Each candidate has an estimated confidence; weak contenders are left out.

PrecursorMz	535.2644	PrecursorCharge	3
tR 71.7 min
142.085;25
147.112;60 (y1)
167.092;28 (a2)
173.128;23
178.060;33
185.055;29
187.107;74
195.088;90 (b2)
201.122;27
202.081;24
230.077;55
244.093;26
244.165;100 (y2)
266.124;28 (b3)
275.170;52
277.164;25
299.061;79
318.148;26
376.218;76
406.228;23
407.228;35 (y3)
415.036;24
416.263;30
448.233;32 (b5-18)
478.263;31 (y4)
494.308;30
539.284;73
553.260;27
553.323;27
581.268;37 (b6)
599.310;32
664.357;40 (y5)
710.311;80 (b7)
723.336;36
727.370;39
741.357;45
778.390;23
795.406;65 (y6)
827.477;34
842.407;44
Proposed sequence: GHATVDEVMK[Carboxymethyl]AYPK
Reliability: more likely than not
Not ruled out: -

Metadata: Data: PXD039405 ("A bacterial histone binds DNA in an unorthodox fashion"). Sample details: organism: Bdellovibrio bacteriovorus; material: cells; extract: whole cell extract; method: Q Exactive, HCD, 120 min gradient. The enzyme used for digestion was trypsin. Dissociation method: HCD.